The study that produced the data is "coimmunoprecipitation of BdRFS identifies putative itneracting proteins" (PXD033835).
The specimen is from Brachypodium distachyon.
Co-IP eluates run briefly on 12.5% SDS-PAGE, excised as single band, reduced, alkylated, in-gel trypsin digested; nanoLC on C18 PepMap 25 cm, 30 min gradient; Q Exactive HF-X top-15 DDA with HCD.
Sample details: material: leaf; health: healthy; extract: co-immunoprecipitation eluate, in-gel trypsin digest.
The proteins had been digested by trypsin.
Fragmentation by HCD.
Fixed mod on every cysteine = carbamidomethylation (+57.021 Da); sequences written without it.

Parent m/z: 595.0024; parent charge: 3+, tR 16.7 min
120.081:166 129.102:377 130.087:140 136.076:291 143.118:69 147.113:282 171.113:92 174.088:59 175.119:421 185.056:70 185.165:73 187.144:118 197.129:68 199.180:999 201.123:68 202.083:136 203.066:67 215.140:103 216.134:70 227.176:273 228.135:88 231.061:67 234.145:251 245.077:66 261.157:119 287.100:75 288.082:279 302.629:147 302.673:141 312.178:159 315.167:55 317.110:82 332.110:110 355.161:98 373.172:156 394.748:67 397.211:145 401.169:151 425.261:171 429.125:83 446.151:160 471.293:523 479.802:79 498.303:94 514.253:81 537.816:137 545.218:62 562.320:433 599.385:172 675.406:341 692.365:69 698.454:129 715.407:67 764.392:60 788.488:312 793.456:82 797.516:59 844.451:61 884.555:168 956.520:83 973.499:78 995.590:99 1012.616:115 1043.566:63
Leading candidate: IINSDEVQSVVKPINK
Probability correct: 0.50
Alternative assignments: LINSDEVQSVVKPINK [0.50]
Peak identities, taking the likeliest candidate:
129.102,y1-H2O
130.087,y1-NH3
147.113,y1
199.180,a2
227.176,b2
261.157,y2
315.167,int INS
317.110,int NSD
332.110,int SDE
446.151,int NSDE
471.293,y4
498.303,y9-NH3^2
599.385,y5
698.454,y6
797.516,y7
884.555,y8
995.590,y9-NH3
1012.616,y9